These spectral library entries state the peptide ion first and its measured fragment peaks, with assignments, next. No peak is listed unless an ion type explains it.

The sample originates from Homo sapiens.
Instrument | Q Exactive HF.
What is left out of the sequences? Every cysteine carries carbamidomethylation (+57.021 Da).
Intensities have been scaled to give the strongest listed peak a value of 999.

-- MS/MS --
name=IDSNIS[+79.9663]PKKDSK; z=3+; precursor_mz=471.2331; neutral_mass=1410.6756
No. ProductMz Intensity assignment
1 129.102 999 y1-H2O
2 130.086 178 y1-NH3
3 147.113 245 y1
4 201.123 359 a2
5 216.135 254 y2-H2O
6 229.118 228 b2
7 234.145 887 y2
8 299.099 59 internal DSN-H2O
9 317.109 102 internal DSN
10 349.172 130 y3
11 386.221 95 y7-H3PO4++
12 430.193 67 b4
13 442.763 110 y8-H3PO4++
14 469.275 61 internal PKKD
15 477.267 147 y4
16 499.784 120 y9-H3PO4++
17 543.301 495 y10-H3PO4++
18 600.814 833 y11-H3PO4++
19 640.800 60 y11-H2O++
20 649.800 64 y11++
21 684.401 109 y6-H2O
22 702.416 200 y6
23 771.437 175 y7-H3PO4
24 869.414 80 y7
25 884.516 115 y8-H3PO4
Probability correct: 0.99

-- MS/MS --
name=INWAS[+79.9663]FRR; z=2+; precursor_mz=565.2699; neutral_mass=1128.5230
No. ProductMz Intensity assignment
1 112.087 58 Imm-R-NH3
2 120.081 125 Imm-F
3 159.092 150 Imm-W
4 175.119 361 y1
5 228.134 117 b2
6 402.718 211 y6-H3PO4++
7 459.738 218 y7-H3PO4++
8 516.280 999 precursor-H3PO4++
9 618.349 106 y5-H3PO4
10 804.425 132 y6-H3PO4
Probability correct: 0.99